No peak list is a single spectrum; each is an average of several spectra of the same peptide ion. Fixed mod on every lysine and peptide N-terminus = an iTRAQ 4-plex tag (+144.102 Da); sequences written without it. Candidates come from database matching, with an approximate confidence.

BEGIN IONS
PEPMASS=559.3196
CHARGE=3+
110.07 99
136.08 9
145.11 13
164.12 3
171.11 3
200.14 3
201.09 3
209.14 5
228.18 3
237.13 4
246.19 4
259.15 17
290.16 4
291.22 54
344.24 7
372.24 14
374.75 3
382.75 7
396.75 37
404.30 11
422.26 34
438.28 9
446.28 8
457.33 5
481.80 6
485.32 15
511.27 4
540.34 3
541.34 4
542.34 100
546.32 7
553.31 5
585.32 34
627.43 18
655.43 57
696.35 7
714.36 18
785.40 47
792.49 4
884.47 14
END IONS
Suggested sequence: NILGIHVAEYMK
Confidence: 99%
Close rivals: -
PTMs: only the fixed ones
Molecular formula: C71[13C]6H126N18[15N]2O19S
What each peak is: 110.07 imm H | 136.08 imm Y | 145.11 cleaved tag | 171.11 int. LG | 201.09 int. AE | 209.14 int. HV-CO | 237.13 int. HV | 259.15 b1 | 291.22 y1 | 344.24 a2 | 372.24 b2 | 396.75 b6++ | 422.26 y2 | 446.28 b7++ | 457.33 a3 | 481.80 b8++ | 485.32 b3 | 511.27 y7++ | 542.34 b4 | 546.32 b9++ | 553.31 prec-H2O+++ | 585.32 y3 | 627.43 a5 | 655.43 b5 | 696.35 y4-H2O | 714.36 y4 | 785.40 y5 | 792.49 b6 | 884.47 y6

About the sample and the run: Sample source (organism): Plasmodium falciparum. How were the ions fragmented? By HCD.